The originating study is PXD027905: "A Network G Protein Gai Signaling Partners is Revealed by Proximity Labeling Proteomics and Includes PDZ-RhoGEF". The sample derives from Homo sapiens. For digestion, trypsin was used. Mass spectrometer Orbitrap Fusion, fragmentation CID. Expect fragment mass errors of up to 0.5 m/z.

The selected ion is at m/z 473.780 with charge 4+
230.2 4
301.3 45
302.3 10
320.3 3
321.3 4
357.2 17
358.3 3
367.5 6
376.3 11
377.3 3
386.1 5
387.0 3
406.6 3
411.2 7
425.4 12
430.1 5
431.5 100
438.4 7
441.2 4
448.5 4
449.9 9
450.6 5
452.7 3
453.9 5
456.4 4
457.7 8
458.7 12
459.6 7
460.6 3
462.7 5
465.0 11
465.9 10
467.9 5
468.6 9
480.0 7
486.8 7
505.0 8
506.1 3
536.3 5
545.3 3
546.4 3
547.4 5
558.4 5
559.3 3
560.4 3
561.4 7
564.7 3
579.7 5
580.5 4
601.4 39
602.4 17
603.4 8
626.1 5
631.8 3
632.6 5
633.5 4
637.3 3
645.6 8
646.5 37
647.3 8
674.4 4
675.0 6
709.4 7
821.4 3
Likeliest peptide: (+229.16)-M(+15.99)PEMSIK(+229.16)PQK(+229.16) (0.98)
Mods: a TMT 6/10/11-plex tag on the N-terminus, oxidation on M1, a TMT 6/10/11-plex tag on K7 and a TMT 6/10/11-plex tag on K10 | Elemental formula: C75[13C]12H149N16[15N]3O22S2 | Theoretical neutral mass: 1891.0880 Da | Share of listed intensity explained: 28% | Bond coverage: 3 of 9 | Source protein: Neuroblast differentiation-associated protein AHNAK (AHNAK, Q09666) | Position in protein: 1441-1450
Fragment matches: 301.3: y3++, 376.3: y1, 458.7: b6-H2O++, 601.4: y3, 602.4: y3 M+1, 646.5: b7++, 821.4: b5